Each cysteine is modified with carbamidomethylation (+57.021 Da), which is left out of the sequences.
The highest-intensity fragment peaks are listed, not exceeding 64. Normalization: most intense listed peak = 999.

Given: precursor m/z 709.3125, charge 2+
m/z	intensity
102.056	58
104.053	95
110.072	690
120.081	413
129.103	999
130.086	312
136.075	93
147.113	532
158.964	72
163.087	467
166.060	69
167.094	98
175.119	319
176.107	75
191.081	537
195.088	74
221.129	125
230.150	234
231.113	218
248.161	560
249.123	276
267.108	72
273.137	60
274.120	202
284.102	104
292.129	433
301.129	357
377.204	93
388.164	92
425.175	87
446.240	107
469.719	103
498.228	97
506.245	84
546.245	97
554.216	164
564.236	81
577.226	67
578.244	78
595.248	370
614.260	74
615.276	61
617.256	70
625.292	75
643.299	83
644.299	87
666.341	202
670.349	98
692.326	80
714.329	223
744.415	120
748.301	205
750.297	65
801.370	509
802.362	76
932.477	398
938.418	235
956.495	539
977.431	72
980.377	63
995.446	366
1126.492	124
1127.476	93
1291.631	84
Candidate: (+43.01)-FTMGHSAHEETK (confidence 0.99)
Modified residues: carbamylation on the N-terminus | Monoisotopic mass: 1416.6092 Da | Intensity explained: 62% | Residues the ladder does not order: none
Peak identities:
102.056,E immonium
104.053,M immonium
110.072,H immonium
120.081,F immonium
129.103,y1-H2O
130.086,y1-NH3
147.113,y1
163.087,a1
167.094,GH-CO internal
191.081,b1
195.088,GH internal
230.150,y2-H2O
248.161,y2
267.108,HE internal
274.120,b2-H2O
292.129,b2
377.204,y3
388.164,b7 2+
425.175,SAHE internal
469.719,y8 2+
498.228,y9 2+
506.245,y4
617.256,b5
625.292,y5-H2O
643.299,y5
714.329,y6
801.370,y7
938.418,y8
977.431,y9-H2O
995.446,y9
1126.492,y10

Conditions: The sample was prepared from Homo sapiens. Experimental condition: material: lung tissue; clinical group: adjacent non-tumor lung; method: label-free LC-MS/MS, Q Exactive, basic reversed-phase fractionation; fraction: bRPLC fraction 03. Digestion of the proteins employed trypsin. The technique used to fragment the peptides was HCD.